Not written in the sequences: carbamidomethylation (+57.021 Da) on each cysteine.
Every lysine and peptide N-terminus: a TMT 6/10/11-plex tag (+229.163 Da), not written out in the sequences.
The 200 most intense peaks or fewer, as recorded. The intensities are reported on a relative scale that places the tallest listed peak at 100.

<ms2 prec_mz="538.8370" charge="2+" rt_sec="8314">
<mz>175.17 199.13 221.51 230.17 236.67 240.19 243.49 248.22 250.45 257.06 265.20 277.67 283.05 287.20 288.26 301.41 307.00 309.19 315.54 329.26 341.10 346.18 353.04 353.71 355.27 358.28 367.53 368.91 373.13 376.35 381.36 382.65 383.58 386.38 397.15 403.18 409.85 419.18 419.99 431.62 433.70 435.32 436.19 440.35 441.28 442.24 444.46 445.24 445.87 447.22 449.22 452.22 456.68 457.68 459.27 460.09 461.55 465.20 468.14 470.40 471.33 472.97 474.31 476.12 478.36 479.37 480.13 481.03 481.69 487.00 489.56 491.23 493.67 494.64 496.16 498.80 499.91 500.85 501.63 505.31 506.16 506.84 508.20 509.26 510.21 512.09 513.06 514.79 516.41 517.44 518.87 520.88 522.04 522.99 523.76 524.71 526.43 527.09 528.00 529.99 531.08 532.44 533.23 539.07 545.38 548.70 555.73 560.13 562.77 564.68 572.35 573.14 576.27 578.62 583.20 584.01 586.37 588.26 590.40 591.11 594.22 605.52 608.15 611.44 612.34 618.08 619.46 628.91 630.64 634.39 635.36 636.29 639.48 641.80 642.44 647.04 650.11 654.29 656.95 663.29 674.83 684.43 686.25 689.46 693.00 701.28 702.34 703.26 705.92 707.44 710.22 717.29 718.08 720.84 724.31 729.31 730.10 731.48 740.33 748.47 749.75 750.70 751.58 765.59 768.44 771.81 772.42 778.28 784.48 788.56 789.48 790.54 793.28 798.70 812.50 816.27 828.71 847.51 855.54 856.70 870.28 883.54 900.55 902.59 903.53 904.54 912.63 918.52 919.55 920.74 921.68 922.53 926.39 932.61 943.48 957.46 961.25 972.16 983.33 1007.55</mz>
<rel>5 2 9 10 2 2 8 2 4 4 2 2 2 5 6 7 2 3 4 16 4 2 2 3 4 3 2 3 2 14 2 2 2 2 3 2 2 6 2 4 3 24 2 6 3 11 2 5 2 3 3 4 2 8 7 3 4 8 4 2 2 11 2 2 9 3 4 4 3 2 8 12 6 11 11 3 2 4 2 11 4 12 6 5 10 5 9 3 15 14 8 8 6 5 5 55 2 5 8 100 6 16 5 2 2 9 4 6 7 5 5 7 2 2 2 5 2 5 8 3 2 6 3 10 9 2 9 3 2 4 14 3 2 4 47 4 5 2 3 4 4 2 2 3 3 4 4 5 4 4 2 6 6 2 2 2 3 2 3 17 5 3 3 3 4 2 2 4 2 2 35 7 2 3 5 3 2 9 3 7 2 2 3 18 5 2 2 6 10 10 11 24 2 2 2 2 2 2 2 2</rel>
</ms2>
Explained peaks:
175.17	y(1)
288.26	y(2)
435.32	y(3)
635.36	y(5)
748.47	y(6)
329.26	b(1)
442.24	b(2)
642.44	b(4)
789.48	b(5)
902.59	b(6)
529.99	p-H2O^2+
436.19	y(3) isotope
636.29	y(5) isotope
790.54	b(5) isotope
903.53	b(6) isotope
Candidate: VIAEFIR
Confidence: 99%
Chemical formula: C48[13C]4H86N11[15N]O12 | Monoisotopic mass: 1075.6593 Da | Mass error: +0.2 ppm | Share of listed intensity explained: 26% | Bonds covered: 5 of 6 | Protein: Copper-transporting ATPase 1 (Atp7a, Q64430) | Protein positions: 532-538 | Taxon: Mus musculus

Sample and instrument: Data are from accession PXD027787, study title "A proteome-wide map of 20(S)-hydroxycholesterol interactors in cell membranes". Species sampled: Mus musculus. Conditions of this sample: strain: NIH3T3; material: cell lysate; extract: biotinylated 20(S)-hydroxycholesterol probe pulldown; method: TMT6plex labelling, real-time search. Digest: trypsin. Ion dissociation was performed by CID. Fragments were measured at unit resolution, so match them within 0.5 m/z.